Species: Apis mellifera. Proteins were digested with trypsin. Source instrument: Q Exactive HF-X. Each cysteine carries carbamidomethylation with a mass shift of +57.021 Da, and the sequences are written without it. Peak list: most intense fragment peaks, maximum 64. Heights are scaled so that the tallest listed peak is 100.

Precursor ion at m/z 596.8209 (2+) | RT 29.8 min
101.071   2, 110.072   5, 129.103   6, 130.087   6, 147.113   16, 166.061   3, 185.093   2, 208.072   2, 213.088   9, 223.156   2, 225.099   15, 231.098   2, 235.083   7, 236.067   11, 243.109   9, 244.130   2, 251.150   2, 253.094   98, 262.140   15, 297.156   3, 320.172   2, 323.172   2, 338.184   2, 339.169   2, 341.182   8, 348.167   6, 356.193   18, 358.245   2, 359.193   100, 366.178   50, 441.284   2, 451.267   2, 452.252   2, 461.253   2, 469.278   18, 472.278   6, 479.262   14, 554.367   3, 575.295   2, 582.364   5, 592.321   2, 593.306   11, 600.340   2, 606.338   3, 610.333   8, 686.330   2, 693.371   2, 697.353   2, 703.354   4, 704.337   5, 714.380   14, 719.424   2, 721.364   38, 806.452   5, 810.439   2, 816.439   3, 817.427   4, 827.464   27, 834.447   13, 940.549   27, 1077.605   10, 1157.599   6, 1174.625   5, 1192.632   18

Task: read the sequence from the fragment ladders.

Charge 2+ and m/z 596.8209 put the neutral mass of the precursor at 1191.627 Da.

y ions read from the C-terminal end; the starting point is water plus a proton (19.018):
y1 147.113: +128.095 = K
y2 262.140: +115.027 = D
y3 359.193: +97.053 = P
y4 472.278: +113.085 = L/I
y5 600.340: +128.062 = Q
y6 714.380: +114.040 = N
y7 827.464: +113.084 = L/I
y8 940.549: +113.085 = L/I
y9 1077.605: +137.056 = H
From: last y ion; to: whole peptide (MH+); difference: 115.03 = D

b series (read from the N-terminus; start 1.007, a proton):
b2 253.094: +252.087 = a gap (could be D + H, in either order)
b3 366.178: +113.084 = L/I
b4 479.262: +113.084 = L/I
b5 593.306: +114.044 = N
b6 721.364: +128.058 = Q
b7 834.447: +113.083 = L/I
Interval from the last b ion to the full peptide (MH+ less H2O): 340.18 = an unassigned stretch

The spectrum matches DHLINQIPDK, whose calculated mass is 1191.625 Da. The masses do not tell L from I, so that choice is not read from the ladders.

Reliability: high, 99%
Fragment annotation:
y1+	147.113
y2+	262.140
y3+	359.193
y4+	472.278
y5+	600.340
y6+	714.380
y7+	827.464
y8+	940.549
y9+	1077.605
b2+	253.094
b3+	366.178
b4+	479.262
b5+	593.306
b5++	297.156
b6+	721.364
b7+	834.447
y1-H2O+	129.103
y1-NH3+	130.087
y2-H2O+	244.130
y3-H2O+	341.182
y6-NH3+	697.353
y7-NH3+	810.439
b2-H2O+	235.083
b3-H2O+	348.167
b4-H2O+	461.253
b5-H2O+	575.295
b6-H2O+	703.354
b6-NH3+	704.337
b7-H2O+	816.439
b7-NH3+	817.427
a2+	225.099
a3+	338.184
a4+	451.267
a6+	693.371
a7+	806.452
precursor+	1192.632
int(PD-CO)	185.093
int(PD)	213.088
int(HL-CO)	223.156
int(NQ)	243.109
int(HL)	251.150
int(INQ)	356.193
int(LINQ)	469.278
immonium Q	101.071
immonium H	110.072